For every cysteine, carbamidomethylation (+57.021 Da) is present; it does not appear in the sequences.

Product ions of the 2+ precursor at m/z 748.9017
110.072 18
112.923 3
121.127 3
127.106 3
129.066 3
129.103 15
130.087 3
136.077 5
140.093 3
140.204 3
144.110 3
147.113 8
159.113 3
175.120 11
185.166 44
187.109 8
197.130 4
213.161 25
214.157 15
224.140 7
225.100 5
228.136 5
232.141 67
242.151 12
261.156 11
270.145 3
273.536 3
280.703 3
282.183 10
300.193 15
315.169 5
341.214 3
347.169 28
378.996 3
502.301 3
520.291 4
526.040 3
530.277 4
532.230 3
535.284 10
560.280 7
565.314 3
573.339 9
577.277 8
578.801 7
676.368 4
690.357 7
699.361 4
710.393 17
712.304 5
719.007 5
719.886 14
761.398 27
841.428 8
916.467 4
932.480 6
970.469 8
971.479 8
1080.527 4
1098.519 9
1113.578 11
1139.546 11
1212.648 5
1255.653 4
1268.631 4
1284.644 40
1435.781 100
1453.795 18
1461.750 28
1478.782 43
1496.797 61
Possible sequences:
1) VISVQEMHAQINK (0.99)
PTMs: none | Elemental formula: C64H109N19O20S | Cleavages seen: 11 of 12 | Measured neutral mass: 1495.789 Da
Assignments: 110.072 -> imm(H); 129.103 -> y1-H2O; 130.087 -> y1-NH3; 147.113 -> y1; 185.166 -> a2; 213.161 -> b2; 261.156 -> y2; 282.183 -> b3-H2O; 300.193 -> b3; 315.169 -> internal SVQ; 502.301 -> y4; 573.339 -> y5; 690.357 -> y12-H2O^2; 699.361 -> y12^2; 710.393 -> y6; 841.428 -> y7; 970.469 -> y8; 971.479 -> y8 iso1; 1080.527 -> y9-H2O; 1098.519 -> y9; 1284.644 -> y11; 1496.797 -> precursor

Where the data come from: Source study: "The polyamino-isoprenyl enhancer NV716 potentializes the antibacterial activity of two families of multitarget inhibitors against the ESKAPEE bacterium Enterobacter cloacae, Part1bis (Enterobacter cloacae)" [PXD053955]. Source organism: Enterobacter cloacae. Recorded for this sample: strain: ATCC 23355; material: cell lysate; extract: streptavidin enrichment of click-labelled proteins. Proteolysis: trypsin. The instrument was Q Exactive Plus. The peak lists were processed by MaxQuant, which moves fragments of known charge to their 1+ m/z.